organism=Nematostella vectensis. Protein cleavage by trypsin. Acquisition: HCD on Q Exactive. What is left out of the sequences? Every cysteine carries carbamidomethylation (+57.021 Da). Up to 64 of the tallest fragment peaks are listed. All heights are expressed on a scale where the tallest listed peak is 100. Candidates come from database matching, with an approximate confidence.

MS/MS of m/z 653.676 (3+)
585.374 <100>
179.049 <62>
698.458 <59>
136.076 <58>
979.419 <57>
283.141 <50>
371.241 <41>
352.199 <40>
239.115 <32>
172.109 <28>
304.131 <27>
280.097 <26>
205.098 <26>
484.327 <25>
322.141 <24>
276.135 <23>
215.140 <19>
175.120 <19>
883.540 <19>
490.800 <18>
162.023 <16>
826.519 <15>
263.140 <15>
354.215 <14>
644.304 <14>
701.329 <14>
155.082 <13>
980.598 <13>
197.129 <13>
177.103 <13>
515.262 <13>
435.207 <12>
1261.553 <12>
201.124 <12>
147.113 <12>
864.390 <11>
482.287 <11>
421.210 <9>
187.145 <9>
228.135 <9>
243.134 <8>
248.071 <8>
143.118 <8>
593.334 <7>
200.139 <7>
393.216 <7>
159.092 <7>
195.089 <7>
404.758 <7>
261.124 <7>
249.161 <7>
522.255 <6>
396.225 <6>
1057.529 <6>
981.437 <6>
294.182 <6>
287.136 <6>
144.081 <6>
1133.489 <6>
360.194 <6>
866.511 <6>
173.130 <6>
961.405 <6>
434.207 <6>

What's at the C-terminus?
Residue: arginine (R).

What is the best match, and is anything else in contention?
THLYEGYDPGQITLPVR
Estimated confidence: near certain

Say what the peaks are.
585.374: y5; 698.458: y6; 136.076: imm Y; 979.419: b8; 283.141: int(PGQ); 371.241: y3; 352.199: b3; 239.115: b2; 484.327: y4; 215.140: int(IT); 175.120: y1; 883.540: y8; 490.800: y9(2+); 826.519: y7; 354.215: y3-NH3; 644.304: b5; 701.329: b6; 155.082: int(PG); 980.598: y9; 197.129: int(PV); 515.262: b4; 1261.553: b11; 864.390: b7; 482.287: y9-NH3(2+); 187.145: int(IT-CO); 404.758: y7-H2O(2+); 396.225: int(PGQI); 1133.489: b10; 866.511: y8-NH3; 961.405: b8-H2O

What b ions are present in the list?
b2, b3, b4, b5, b6, b7, b8, b10 and b11.

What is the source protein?
Purine nucleoside phosphorylase (NEMVEDRAFT_v1g207799, A7S700), residues 96 to 112.

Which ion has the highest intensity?
At m/z 585.374 the ion is y5, which denotes the last 5 residues (TLPVR), charge 1+.

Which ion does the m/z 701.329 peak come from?
The peak at m/z 701.329 belongs to b6, i.e. the first 6 residues (THLYEG), charge 1+.